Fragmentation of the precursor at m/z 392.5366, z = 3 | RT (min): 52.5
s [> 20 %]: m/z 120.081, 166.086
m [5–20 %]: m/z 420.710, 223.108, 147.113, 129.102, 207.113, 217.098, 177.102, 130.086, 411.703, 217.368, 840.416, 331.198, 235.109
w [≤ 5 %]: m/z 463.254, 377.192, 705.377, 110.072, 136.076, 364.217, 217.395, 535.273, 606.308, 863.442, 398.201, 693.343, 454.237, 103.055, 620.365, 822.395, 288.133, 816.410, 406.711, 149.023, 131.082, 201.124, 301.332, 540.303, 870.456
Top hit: FSAPRHGSLGF
P(correct): 99%
Molecular formula: C54H78N16O14
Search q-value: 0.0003
From protein: Large ribosomal subunit protein uL3 (Rpl3, P27659)
Position in protein: 6-16
Species: Mus musculus
Specificity: one end was not made by the enzyme
Order not shown by the fragments: F1-S2, P4-G7
Assigned peaks: {"y1": 166.086, "y2": 223.108, "y8": 870.456, "b2": 235.109, "b7^2": 377.192, "b8": 840.416, "b8^2": 420.710, "b2-H2O": 217.098, "b3-H2O": 288.133, "b8-H2O": 822.395, "b8-H2O^2": 411.703, "a2": 207.113, "int. SL": 201.124, "int. PRHGS": 535.273, "imm(H)": 110.072, "imm(F)": 120.081}

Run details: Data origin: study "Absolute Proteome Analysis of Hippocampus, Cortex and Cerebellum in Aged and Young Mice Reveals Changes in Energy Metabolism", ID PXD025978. The sample comes from Mus musculus. Sample conditions: strain: C57BL/10J; extract: SDS lysate, MED FASP LysC and trypsin digest. Digest: trypsin. Instrument: Q Exactive HF; fragmentation: HCD.